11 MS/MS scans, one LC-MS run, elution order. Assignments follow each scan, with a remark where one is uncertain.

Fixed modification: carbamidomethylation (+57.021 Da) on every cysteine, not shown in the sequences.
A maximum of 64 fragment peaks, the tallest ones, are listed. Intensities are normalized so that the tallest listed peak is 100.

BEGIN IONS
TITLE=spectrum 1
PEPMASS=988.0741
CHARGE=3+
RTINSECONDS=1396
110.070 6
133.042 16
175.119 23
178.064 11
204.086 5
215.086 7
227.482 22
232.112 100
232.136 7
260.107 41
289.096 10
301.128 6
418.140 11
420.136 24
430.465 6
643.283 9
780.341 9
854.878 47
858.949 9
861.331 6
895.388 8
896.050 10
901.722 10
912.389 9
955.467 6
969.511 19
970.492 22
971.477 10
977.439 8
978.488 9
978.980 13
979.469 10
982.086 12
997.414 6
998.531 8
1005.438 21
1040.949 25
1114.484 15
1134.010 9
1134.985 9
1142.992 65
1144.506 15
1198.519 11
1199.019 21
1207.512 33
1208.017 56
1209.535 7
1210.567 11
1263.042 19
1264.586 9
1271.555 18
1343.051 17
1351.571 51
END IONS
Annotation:
- 175.119: y1 +R
- 232.136: y2 +G
- 643.283: y5 +NCH
- 780.341: y6 +H
- 854.878: y13²⁺
- 912.389: y14²⁺ +D
- 1005.438: y16²⁺ +GE
- 1040.949: y17²⁺ +A
- 1114.484: y18²⁺ +F
- 1142.992: y19²⁺ +G
- 1207.512: y20²⁺ +E
- 1271.555: y21²⁺ +Q
- 1351.571: y22²⁺ +C
- 260.107: b2 +CV
- 420.136: b3 +C
- 1198.519: y20-H2O²⁺
- 1199.019: y20-NH3²⁺
- 1263.042: y21-NH3²⁺
- 1343.051: y22-NH3²⁺
- 133.042: a1
- 232.112: a2
- 289.096: int(CQ)
- 418.140: int(CQE)
- 110.070: Imm-H
- 1208.017: y20²⁺ isotope
Top hit: CVCQEGFAGEDCREPLCLHNCHGR isolated at M+1, near certain
Calculated mass: 2960.1993 Da
Bond coverage: 13 of 23
Species: Bos taurus
Precursor neutral mass: 2961.200 Da (M+1 peak)

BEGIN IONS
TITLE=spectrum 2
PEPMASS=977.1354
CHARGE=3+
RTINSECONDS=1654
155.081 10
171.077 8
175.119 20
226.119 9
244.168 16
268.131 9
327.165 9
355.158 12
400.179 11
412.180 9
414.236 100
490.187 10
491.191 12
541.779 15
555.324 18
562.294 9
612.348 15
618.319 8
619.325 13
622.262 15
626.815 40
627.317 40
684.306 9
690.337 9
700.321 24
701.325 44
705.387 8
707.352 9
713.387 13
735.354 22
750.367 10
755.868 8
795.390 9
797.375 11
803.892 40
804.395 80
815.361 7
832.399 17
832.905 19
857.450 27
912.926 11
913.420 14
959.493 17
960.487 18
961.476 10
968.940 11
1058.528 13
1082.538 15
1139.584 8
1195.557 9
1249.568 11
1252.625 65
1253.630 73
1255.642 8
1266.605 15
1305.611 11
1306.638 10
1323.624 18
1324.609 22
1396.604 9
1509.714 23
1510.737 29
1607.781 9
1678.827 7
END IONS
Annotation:
- 175.119: y1 +R
- 555.324: y5
- 612.348: y6 +G
- 713.387: y7 +T
- 857.450: y9 +GS
- 1082.538: y11 +PQ
- 541.779: y11²⁺
- 1139.584: y12 +G
- 1252.625: y13 +P[Oxidation]
- 626.815: y13²⁺
- 1509.714: y16 +P[Oxidation]GS
- 803.892: y17²⁺ +P
- 832.399: y18²⁺ +G
- 155.081: b2 +GP
- 400.179: b5 +TGS
- 815.361: b10
- 1195.557: b14
- 1266.605: b15 +A
- 1323.624: b16 +G
- 690.337: y15-NH3²⁺
- 795.390: y17-NH3²⁺
- 1305.611: b16-H2O
- 226.119: int(AGP)
- 268.131: int(GPP[Oxidation])
- 355.158: int(SGPP[Oxidation])
- 627.317: y13²⁺ isotope
- 832.905: y18²⁺ isotope
- 1253.630: y13 isotope
Top hit: GPTGSP[Oxidation]GTSGPP[Oxidation]GLAGPP[Oxidation]GSP[Oxidation]GPQGSTGPP[Oxidation]GIR, long shot
Precursor neutral mass: 2928.384 Da

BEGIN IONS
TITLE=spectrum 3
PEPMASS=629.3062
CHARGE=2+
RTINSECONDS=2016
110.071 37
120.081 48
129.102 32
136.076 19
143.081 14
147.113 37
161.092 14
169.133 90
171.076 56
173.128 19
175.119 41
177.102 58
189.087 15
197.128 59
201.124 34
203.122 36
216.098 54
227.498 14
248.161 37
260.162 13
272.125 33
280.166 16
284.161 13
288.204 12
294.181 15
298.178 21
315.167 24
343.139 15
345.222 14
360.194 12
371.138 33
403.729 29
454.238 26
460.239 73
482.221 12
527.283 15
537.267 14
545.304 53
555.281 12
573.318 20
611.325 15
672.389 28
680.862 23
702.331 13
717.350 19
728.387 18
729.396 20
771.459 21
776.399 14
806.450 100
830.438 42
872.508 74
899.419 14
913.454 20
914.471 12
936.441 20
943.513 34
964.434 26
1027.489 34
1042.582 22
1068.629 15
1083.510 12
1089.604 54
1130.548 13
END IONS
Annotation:
- 147.113: y1 +K
- 294.181: y2 +F
- 315.167: y5²⁺ +IAE[Cation:Na]
- 776.399: y6 +F
- 913.454: y7 +H
- 1027.489: y8 +N
- 482.221: b4
- 964.434: b8
- 129.102: y1-H2O
- 203.122: a2
- 936.441: a8
- 110.071: Imm-H
- 120.081: Imm-F
Top hit: MVNHFIAEFK, carrying a sodium ion in place of a proton (+21.982 Da) at an undetermined site, likely
Precursor neutral mass: 1256.598 Da

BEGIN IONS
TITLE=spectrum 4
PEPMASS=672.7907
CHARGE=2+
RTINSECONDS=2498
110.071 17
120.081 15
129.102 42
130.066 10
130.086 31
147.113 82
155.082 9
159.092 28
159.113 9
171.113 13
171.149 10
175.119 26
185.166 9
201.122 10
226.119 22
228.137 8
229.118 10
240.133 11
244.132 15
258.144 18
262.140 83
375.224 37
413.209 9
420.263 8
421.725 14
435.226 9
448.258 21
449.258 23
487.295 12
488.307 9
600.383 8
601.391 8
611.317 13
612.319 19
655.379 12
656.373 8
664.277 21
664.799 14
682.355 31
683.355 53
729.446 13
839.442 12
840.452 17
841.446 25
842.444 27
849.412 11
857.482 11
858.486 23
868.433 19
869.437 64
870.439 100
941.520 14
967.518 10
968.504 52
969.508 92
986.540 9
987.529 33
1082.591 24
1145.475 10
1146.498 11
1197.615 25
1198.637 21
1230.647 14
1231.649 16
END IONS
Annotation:
- 147.113: y1 +K
- 1145.475: y9
- 129.102: y1-H2O
- 130.086: y1-NH3
- 258.144: y2-H2O
- 664.277: p-NH3²⁺
Top hit: QAEMLDDLMEK, carrying a sodium ion in place of a proton (+21.982 Da) at an undetermined site, long shot
Precursor neutral mass: 1343.567 Da

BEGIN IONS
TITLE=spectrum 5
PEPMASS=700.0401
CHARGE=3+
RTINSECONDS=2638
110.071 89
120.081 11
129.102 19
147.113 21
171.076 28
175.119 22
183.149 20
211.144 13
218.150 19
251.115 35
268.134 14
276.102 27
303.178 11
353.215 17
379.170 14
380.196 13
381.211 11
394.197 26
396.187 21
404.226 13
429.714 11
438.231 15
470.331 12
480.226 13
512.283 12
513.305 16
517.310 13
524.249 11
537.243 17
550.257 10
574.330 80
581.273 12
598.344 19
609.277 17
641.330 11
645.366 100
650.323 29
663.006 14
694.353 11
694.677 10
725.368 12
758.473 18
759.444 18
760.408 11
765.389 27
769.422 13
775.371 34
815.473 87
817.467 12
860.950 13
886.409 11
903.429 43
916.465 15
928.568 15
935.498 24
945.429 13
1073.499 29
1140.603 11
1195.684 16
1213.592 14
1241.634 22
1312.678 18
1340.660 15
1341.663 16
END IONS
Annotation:
- 175.119: y1 +R
- 303.178: y3 +GA
- 404.226: y4 +T
- 517.310: y5 +L
- 574.330: y6 +G
- 645.366: y7 +A
- 815.473: y9 +GI
- 928.568: y10 +L
- 513.305: y11²⁺ +P
- 1195.684: y13 +P[Oxidation]G
- 598.344: y13²⁺
- 396.187: b5
- 524.249: b6 +Q
- 581.273: b7 +G
- 775.371: b9 +PP
- 903.429: b11 +GA
- 1073.499: b13 +P[Oxidation]G
- 1340.660: b16 +PLG
- 886.409: b11-NH3
- 694.353: p-NH3³⁺
- 171.076: int(P[Oxidation]G)
- 183.149: int(PL-CO)
- 211.144: int(PL)
- 380.196: int(PQGP)
- 381.211: int(P[Oxidation]GPL)
- 438.231: int(P[Oxidation]GPLG)
- 1341.663: b16 isotope
Top hit: GAP[Oxidation]GPQGPPGAP[Oxidation]GPLGIAGLTGAR, likely
Precursor neutral mass: 2097.098 Da

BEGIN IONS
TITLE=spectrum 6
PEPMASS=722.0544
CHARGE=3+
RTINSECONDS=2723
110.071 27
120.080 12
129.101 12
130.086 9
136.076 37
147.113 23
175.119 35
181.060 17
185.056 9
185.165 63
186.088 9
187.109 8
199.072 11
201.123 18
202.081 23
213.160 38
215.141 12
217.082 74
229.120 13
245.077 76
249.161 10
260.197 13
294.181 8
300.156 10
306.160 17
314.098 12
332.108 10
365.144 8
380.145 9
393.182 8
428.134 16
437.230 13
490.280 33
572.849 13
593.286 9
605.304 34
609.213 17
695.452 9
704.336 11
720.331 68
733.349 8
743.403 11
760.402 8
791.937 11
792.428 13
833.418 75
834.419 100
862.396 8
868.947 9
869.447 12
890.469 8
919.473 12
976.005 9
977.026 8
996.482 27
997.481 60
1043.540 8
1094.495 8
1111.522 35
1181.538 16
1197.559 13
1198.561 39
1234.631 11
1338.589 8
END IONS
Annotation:
- 147.113: y1 +K
- 260.197: y2 +I
- 868.947: y16²⁺
- 919.473: y17²⁺ +T
- 976.005: y18²⁺ +I
- 213.160: b2 +IV
- 129.101: y1-H2O
- 130.086: y1-NH3
- 185.165: a2
- 110.071: Imm-H
- 869.447: y16²⁺ isotope
Top hit: IVITGDADIDHDQVLVQAIK isolated at M+1, toss-up
Precursor neutral mass: 2163.141 Da (M+1 peak)

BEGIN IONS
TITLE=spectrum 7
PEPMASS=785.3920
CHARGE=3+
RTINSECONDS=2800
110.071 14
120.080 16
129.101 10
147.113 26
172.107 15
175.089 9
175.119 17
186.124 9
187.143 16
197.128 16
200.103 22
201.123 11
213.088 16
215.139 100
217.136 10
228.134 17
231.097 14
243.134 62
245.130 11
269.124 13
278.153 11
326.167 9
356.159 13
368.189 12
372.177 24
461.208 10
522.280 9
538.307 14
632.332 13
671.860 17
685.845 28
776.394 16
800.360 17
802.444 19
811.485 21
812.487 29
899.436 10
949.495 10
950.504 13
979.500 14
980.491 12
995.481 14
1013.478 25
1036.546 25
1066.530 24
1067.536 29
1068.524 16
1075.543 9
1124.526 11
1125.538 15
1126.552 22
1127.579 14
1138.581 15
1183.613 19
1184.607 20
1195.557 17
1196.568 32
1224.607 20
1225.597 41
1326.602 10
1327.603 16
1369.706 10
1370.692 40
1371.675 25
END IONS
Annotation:
- 147.113: y1 +K
- 278.153: y2 +M
- 538.307: y4 +FL
- 995.481: y8
- 1124.526: y9 +E
- 1195.557: y10 +A
- 129.101: y1-H2O
- 899.436: b15-H2O²⁺
- 110.071: Imm-H
- 120.080: Imm-F
- 1125.538: y9 isotope
- 1196.568: y10 isotope
Top hit: KFVHEKEIM[Oxidation]AEDDQVFLMK isolated at M+1, likely or KFVH[Oxidation]EKEIMAEDDQVFLMK isolated at M+1, long shot
Too few site-determining ions to place the modification firmly.
Species: Bos taurus
Precursor neutral mass: 2353.154 Da (M+1 peak)

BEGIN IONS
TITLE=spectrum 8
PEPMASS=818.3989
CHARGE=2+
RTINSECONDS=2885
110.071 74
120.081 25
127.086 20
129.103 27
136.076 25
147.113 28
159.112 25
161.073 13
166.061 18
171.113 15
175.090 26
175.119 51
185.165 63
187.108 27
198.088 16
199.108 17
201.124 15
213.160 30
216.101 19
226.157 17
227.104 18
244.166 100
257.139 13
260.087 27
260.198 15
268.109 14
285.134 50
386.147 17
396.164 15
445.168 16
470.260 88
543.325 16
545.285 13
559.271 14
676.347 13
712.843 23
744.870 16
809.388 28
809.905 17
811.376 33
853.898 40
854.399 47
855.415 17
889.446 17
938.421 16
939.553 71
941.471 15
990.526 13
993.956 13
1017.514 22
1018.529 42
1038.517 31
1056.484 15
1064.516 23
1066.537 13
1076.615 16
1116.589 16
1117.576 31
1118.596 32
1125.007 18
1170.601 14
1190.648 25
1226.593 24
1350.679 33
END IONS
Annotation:
- 175.119: y1 +R
- 939.553: y7
- 1076.615: y8 +H
- 1190.648: y9 +N
- 1350.679: y10 +C
- 285.134: b2 +FH
- 445.168: b3 +C
- 257.139: a2
- 809.388: p-NH3²⁺
- 110.071: Imm-H
- 120.081: Imm-F
Top hit: FHCNHPFLFFIR isolated at M+1, toss-up or FHCN[Deamidated]HPFLFFIR, long shot
The 1 Da shift has two readings: isotope or deamidation.
Precursor neutral mass: 1634.783 Da (M+1 peak)

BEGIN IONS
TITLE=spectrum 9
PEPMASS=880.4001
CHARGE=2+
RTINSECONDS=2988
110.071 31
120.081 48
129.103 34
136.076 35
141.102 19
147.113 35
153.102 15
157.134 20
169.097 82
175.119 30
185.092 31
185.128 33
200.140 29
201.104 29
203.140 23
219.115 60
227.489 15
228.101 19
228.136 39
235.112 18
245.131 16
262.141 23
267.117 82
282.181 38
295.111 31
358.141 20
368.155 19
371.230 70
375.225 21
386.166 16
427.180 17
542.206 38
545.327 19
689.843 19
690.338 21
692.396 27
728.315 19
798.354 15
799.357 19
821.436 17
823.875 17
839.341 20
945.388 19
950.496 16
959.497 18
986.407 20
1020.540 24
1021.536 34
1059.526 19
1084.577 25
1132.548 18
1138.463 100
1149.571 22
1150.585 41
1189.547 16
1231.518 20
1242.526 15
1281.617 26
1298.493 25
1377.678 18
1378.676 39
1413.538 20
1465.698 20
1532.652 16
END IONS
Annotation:
- 147.113: y1 +K
- 262.141: y2 +D
- 375.225: y3 +L
- 545.327: y5 +GI
- 692.396: y6 +F
- 821.436: y7 +E
- 950.496: y8 +Q[Deamidated]
- 1021.536: y9 +A
- 1150.585: y10 +E
- 1281.617: y11 +M
- 1378.676: y12 +P
- 689.843: y12²⁺
- 1465.698: y13 +S
- 295.111: b2 +YM
- 129.103: y1-H2O
- 1132.548: y10-H2O
- 267.117: a2
- 120.081: Imm-F
- 136.076: Imm-Y
Top hit: YMSPMEAQ[Deamidated]EFGILDK, near certain
Calculated mass: 1758.7845 Da
Bond coverage: 12 of 14
Species: Bos taurus
Precursor neutral mass: 1758.786 Da

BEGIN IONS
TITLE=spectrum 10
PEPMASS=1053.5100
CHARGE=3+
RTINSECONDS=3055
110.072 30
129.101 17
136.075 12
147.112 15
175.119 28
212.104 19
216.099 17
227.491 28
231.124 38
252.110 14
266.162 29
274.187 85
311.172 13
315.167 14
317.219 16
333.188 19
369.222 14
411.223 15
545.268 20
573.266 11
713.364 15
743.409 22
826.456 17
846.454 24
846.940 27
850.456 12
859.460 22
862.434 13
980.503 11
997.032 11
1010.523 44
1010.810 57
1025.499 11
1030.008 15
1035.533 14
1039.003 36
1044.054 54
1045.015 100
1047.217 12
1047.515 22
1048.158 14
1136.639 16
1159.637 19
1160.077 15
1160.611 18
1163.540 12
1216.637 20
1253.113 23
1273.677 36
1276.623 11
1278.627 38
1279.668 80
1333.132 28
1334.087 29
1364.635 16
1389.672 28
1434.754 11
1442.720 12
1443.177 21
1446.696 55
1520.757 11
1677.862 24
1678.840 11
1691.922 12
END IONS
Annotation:
- 175.119: y1 +R
- 274.187: y2 +V
- 1216.637: y10
- 850.456: y14²⁺
- 980.503: y16²⁺ +EM
- 1045.015: y17²⁺ +E
- 1160.077: y19²⁺ +TE
- 1253.113: y21²⁺ +GE
- 1333.132: y22²⁺ +C
- 1389.672: y23²⁺ +L
- 1446.696: y24²⁺ +N
- 266.162: b2 +KH
- 1047.515: p-NH3³⁺
- 110.072: Imm-H
Top hit: KHNLCGETEEEMIRVDILENQVMDVR isolated at M+1, very likely
Calculated mass: 3156.5002 Da
Bond coverage: 11 of 25
Precursor neutral mass: 3157.508 Da (M+1 peak)

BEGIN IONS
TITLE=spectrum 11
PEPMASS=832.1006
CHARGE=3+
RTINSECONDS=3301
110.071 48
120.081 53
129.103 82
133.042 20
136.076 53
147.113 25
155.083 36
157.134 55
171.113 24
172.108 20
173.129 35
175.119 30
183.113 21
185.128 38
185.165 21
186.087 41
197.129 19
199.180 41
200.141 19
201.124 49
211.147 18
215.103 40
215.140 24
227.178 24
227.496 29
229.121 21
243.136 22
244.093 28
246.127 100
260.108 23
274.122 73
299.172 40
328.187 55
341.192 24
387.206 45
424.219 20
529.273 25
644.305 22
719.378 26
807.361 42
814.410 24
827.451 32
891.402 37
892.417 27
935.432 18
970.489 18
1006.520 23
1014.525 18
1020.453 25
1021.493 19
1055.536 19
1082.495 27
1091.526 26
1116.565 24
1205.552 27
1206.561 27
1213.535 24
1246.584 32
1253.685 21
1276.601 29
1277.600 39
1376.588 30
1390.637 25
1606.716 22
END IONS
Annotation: none made
Top hit: no confident match
Precursor neutral mass: 2493.280 Da

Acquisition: Species: Bos taurus. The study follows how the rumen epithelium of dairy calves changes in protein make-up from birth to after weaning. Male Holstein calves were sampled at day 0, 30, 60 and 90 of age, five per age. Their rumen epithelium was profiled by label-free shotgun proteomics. The sample: strain: Holstein; material: rumen epithelium. The proteins were cleaved with trypsin. Spectra were recorded on Q Exactive HF using HCD fragmentation.